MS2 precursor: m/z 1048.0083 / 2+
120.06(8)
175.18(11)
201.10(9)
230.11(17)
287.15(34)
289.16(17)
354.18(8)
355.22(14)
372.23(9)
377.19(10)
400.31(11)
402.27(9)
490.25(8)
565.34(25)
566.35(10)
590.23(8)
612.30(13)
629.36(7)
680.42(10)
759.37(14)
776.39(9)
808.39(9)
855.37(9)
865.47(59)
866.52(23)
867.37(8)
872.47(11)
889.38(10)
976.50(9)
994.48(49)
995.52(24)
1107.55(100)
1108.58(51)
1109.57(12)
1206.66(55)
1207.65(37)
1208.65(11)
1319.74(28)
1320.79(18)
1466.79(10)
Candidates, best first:
1) DNGINDFLVLEGQDYIGGR | 99%
Monoisotopic mass: 2094.0018 Da; Precursor mass error: +0.1 ppm; Matched intensity: 88%; Protein: Amine oxidase (A0A913Y257); Residues: 51-69; Observed mass: 2094.002 Da; Order taken from the database: D1-N2, N5-D6
Identified fragments: 175.18 y1, 289.16 y3, 402.27 y4, 565.34 y5, 680.42 y6, 808.39 y7, 865.47 y8, 994.48 y9, 1107.55 y10, 1206.66 y11, 1319.74 y12, 1466.79 y13, 230.11 b2, 287.15 b3, 400.31 b4, 629.36 b6, 776.39 b7, 889.38 b8, 976.50 y9-H2O, 612.30 b6-NH3, 759.37 b7-NH3, 872.47 b8-NH3, 372.23 a4, 120.06 Imm-F, 566.35 y5 13C, 866.52 y8 13C, 995.52 y9 13C, 1108.58 y10 13C, 1207.65 y11 13C, 1320.79 y12 13C

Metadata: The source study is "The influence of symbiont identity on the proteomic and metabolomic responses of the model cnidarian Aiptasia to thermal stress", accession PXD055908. The sample originates from Exaiptasia diaphana. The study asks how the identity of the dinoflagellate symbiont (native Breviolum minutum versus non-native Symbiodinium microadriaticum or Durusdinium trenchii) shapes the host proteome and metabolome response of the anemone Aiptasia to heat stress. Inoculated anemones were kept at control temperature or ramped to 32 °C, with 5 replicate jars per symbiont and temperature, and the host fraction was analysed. Sample conditions: material: host tissue fraction (symbionts removed). Protein digestion was performed with trypsin. Instrument and fragmentation method: Orbitrap Fusion Lumos, HCD. MS2 resolution: low (0.5 m/z tolerance).